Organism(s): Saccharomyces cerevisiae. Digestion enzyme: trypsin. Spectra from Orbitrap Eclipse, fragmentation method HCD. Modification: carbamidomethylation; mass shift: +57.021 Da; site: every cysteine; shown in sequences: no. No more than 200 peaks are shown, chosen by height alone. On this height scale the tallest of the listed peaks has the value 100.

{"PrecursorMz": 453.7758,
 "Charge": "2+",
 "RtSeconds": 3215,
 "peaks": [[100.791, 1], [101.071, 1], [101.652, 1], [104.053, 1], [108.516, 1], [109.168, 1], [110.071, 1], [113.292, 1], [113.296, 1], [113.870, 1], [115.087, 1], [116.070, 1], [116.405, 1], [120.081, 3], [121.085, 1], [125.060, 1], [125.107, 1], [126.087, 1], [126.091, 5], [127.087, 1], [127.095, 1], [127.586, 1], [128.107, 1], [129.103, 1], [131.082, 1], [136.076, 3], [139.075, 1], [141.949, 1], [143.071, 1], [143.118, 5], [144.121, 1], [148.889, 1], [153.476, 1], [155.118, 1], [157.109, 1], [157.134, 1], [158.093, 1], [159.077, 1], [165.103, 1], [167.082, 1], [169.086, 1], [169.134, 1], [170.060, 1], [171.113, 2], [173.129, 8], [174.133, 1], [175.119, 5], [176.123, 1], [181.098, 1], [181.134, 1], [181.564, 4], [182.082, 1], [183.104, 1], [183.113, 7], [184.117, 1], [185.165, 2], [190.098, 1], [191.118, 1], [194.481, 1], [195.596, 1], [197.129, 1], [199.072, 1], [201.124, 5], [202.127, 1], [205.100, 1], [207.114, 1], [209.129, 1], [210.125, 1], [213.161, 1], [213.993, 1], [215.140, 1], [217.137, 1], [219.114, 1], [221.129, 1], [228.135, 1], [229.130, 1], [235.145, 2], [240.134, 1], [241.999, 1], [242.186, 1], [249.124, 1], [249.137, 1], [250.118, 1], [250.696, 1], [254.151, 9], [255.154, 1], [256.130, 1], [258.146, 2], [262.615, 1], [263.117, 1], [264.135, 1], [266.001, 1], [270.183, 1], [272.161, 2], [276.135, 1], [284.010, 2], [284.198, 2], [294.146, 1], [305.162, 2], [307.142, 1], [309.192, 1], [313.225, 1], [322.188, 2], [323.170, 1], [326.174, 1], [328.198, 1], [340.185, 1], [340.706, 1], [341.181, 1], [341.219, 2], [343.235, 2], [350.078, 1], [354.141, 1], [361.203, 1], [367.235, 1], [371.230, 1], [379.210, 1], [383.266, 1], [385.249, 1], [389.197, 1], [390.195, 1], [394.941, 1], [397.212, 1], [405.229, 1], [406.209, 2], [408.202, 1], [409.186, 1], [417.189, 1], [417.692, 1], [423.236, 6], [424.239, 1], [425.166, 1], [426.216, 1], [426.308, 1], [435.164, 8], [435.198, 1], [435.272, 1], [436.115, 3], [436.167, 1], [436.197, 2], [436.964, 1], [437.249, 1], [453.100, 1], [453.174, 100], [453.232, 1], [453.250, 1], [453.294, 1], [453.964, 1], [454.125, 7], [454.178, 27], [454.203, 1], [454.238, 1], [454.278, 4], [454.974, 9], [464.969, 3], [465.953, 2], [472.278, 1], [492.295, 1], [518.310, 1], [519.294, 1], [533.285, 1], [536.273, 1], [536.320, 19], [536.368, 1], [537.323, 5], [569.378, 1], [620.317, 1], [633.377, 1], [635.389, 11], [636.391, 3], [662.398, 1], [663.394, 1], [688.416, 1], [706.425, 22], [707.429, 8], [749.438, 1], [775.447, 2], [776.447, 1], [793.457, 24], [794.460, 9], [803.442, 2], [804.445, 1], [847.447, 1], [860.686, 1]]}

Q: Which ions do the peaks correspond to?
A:
ion	m/z
y1	175.119
y2	322.188
y3	423.236
y4	536.320
y5	635.389
y6	706.425
y7	793.457
b2	201.124
b3	272.161
b4	371.230
y1-H2O	157.109
y1-NH3	158.093
y2-NH3	305.162
y3-H2O	405.229
y3-NH3	406.209
y4-H2O	518.310
y4-NH3	519.294
y5-H2O^2+	309.192
y6-H2O	688.416
y7-H2O	775.447
b2-H2O	183.113
b3-H2O	254.151
a2	173.129
a4	343.235
internal SA-CO	131.082
internal AV-CO	143.118
internal SA	159.077
internal AV	171.113
internal VL-CO	185.165
internal LT-H2O	197.129
internal VL	213.161
internal LT	215.140
internal TF-CO	221.129
internal SAV-H2O	240.134
internal TF	249.124
internal SAV	258.146
internal AVL	284.198
imm F	120.081
imm F iso1	121.085
internal AV-CO iso1	144.121
a2 iso1	174.133
y1 iso1	176.123
b2-H2O iso1	184.117
b2 iso1	202.127
b3-H2O iso1	255.154
y3 iso1	424.239
y4 iso1	537.323
y5 iso1	636.391
y6 iso1	707.429
y7-H2O iso1	776.447
y7 iso1	794.460

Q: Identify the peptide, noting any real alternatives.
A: LSAVLTFR (prob. 99%)

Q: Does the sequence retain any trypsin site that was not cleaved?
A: Zero missed sites.